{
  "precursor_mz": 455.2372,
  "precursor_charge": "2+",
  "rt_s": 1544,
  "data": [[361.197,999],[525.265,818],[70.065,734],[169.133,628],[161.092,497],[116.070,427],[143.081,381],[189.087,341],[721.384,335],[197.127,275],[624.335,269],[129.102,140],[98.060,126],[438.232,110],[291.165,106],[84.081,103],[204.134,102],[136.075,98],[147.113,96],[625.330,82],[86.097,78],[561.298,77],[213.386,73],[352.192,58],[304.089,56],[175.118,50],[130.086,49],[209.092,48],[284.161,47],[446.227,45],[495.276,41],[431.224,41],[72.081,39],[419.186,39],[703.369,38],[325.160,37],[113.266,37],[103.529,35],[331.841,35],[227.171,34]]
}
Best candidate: STPVSFSGK [very strong]
Chemical formula: C40H64N10O14
Precursor mass error: -0.5 ppm
Bond coverage: 7 of 8
Ions assigned: 70.065 imm(P), 72.081 imm(V), 84.081 imm(K-NH3), 129.102 y1-H2O, 130.086 y1-NH3, 147.113 y1, 161.092 a2, 169.133 internal PV-CO, 189.087 b2, 197.127 internal PV, 204.134 y2, 284.161 internal PVS, 291.165 y3, 352.192 y7-H2O^2+, 361.197 y7^2+, 438.232 y4, 446.227 p-H2O^2+, 525.265 y5, 624.335 y6, 703.369 y7-H2O, 721.384 y7

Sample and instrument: Material from Maribacter sp. MAR_2009_72 was analysed. Recorded for this sample: strain: MAR_2009_72 (DSM 29384); material: cells; medium: HaHa_100V with 0.3 g/L casamino acids; treatment: galactose; dose: 2 g/L; time: harvest at OD600 0.25. The sample was digested using trypsin. The instrument was Q Exactive HF, and the fragmentation method was HCD.